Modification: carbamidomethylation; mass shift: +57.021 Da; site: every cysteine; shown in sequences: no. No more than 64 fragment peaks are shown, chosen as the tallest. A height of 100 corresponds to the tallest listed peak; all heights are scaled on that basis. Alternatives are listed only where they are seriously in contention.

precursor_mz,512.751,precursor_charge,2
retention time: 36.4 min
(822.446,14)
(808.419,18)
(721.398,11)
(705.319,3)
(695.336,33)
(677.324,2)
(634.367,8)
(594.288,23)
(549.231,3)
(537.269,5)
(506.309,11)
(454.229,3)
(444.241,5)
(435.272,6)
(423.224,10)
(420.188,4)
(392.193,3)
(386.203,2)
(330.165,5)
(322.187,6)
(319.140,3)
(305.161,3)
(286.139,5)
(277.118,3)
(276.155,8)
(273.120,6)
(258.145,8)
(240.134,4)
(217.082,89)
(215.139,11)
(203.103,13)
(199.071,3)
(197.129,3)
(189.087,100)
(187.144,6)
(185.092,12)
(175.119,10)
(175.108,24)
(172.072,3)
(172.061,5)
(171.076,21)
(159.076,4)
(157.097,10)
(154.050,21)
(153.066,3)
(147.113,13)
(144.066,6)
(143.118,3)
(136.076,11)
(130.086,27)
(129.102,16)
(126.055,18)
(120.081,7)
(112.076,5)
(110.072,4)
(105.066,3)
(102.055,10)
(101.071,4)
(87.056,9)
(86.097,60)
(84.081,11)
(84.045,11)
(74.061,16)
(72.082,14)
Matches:
1. SELTGNFEK, 99%
Molecular formula: C44H69N11O17
Monoisotopic mass: 1023.4873 Da
Explained intensity: 66%
Measured neutral mass: 1023.487 Da
Order taken from the database: S1-E2
Annotated peaks:
Imm-T: 74.06
Imm-E-H2O: 84.05
Imm-K-NH3: 84.08
Imm-L/I: 86.10
Imm-N: 87.06
Imm-E: 102.06
Imm-F: 120.08
y1-H2O: 129.10
y1-NH3: 130.09
y1: 147.11
int. TG: 159.08
int. GN: 172.07
int. LT-CO: 187.14
a2: 189.09
int. LT-H2O: 197.13
b2-H2O: 199.07
int. LT: 215.14
b2: 217.08
y2-H2O: 258.15
int. TGN: 273.12
y2: 276.16
int. FE: 277.12
int. GNF: 319.14
b3: 330.17
int. LTGN: 386.20
int. TGNF: 420.19
y3: 423.22
y4: 537.27
y5: 594.29
y6-H2O: 677.32
y6: 695.34
y7: 808.42

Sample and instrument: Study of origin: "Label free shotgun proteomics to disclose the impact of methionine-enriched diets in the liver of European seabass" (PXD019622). The sample originates from Dicentrarchus labrax. The enzyme used for digestion was trypsin. The measurements were made on Q Exactive.